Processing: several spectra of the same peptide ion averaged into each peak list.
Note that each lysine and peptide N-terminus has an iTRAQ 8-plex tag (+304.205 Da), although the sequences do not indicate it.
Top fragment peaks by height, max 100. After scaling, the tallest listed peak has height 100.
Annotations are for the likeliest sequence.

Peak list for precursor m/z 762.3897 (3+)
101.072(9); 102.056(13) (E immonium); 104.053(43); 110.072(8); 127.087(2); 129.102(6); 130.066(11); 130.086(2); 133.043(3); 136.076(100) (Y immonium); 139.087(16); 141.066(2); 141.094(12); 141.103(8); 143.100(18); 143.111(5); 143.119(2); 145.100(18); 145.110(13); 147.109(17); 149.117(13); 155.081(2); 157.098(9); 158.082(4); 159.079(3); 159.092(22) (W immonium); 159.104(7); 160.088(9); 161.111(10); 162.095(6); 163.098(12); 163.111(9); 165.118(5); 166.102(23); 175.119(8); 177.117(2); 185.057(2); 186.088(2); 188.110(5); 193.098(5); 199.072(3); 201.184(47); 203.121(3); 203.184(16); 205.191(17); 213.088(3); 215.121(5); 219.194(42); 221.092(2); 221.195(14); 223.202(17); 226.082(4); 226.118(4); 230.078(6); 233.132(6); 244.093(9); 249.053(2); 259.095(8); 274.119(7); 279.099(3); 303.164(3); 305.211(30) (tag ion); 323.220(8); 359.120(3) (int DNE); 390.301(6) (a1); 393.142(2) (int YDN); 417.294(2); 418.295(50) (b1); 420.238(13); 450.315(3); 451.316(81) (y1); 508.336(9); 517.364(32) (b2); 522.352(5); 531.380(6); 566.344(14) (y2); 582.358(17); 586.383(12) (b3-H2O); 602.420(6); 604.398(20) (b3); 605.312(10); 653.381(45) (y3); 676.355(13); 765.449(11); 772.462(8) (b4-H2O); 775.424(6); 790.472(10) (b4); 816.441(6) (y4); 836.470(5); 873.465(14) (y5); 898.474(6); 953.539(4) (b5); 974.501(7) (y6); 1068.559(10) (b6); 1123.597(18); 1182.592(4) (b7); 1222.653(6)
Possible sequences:
#1 LVSWYDNETGYSN[Deamidated]K (99%)
Elemental formula: C89[13C]14H153N23[15N]2O33
Bond coverage: 13 of 13

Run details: The sample material stems from Escherichia coli. The experiment used HCD for fragmentation.